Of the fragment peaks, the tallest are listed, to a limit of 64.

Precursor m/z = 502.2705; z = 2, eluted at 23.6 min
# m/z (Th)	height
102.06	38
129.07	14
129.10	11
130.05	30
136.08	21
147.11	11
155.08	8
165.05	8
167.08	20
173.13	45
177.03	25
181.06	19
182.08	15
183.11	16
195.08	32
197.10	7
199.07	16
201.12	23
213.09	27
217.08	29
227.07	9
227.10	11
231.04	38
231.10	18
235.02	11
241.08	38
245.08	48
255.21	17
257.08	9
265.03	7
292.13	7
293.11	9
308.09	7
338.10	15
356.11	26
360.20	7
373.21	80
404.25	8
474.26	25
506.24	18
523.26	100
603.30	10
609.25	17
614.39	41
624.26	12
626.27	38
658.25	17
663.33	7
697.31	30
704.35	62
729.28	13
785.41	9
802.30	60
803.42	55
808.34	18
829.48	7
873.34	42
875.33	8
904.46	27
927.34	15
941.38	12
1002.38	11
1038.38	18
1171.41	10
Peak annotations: 102.06 immonium E, 129.10 y_1-H2O, 147.11 y_1, 173.13 a_2, 183.11 b_2-H2O, 201.12 b_2, 373.21 y_3, 474.26 y_4, 603.30 y_5, 704.35 y_6, 785.41 y_7-H2O, 803.42 y_7, 904.46 y_8
Leading candidate: VTVTETPEK
Probability: 99%
Monoisotopic mass: 1002.5233 Da | Precursor error: +3.1 ppm | Share of listed intensity explained: 28% | Backbone bonds with an ion: 7 of 8 | Taxon: Homo sapiens | Neutral mass: 1002.526 Da

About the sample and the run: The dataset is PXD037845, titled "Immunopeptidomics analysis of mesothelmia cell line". Taxonomy: Homo sapiens. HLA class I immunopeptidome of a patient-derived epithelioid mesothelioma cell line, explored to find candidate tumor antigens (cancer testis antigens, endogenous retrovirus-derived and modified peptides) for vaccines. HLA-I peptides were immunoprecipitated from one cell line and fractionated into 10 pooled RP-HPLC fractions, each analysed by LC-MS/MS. No protease step here; the peptides were measured undigested. The instrument was Orbitrap Fusion.